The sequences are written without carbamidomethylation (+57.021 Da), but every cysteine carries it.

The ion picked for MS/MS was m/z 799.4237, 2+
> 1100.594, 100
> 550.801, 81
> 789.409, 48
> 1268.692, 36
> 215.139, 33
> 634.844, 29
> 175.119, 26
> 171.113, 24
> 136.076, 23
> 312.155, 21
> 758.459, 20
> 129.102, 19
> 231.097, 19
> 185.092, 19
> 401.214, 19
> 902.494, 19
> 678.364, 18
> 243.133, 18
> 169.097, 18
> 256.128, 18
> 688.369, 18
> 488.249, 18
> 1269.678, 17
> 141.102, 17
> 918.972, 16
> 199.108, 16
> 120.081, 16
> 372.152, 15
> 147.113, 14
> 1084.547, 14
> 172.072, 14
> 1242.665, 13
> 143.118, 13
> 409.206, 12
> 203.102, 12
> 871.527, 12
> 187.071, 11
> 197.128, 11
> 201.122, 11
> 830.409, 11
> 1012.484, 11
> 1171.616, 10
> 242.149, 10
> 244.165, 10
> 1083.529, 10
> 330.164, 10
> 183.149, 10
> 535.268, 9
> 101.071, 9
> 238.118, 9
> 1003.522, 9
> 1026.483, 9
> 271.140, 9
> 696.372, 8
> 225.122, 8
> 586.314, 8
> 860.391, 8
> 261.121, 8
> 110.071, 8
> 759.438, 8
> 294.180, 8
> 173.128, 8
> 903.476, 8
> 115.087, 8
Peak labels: 141.10: int PA-CO, 169.10: int PA, 171.11: int PT-CO, 173.13: int LS-CO, 175.12: y1, 185.09: int SP, 199.11: int PT, 201.12: int LS, 215.14: a2, 225.12: b2-H2O, 238.12: int SPA-H2O, 243.13: b2, 256.13: int SPA, 312.16: b3-H2O, 330.16: b3, 401.21: y3, 409.21: b4-H2O, 488.25: y4, 550.80: y10++, 586.31: y11++, 634.84: y12++, 678.36: y13++, 688.37: y6, 789.41: y7, 902.49: y8, 1003.52: y9, 1100.59: y10, 1171.62: y11, 1268.69: y12
Best match: ELSPAPTITSLSPER
Confidence: almost certain
Also possible: none
Theoretical neutral mass: 1596.8359 Da; Explained intensity: 62%; Bond coverage: 11 of 14; Source protein: E3 ubiquitin-protein ligase HUWE1 (HUWE1, Q7Z6Z7); Residues: 2824-2838; Measured neutral mass: 1596.833 Da; Order taken from the database: E1-L2, S10-L11, P13-E14

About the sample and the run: Biological source: Homo sapiens. How were the ions fragmented? By HCD.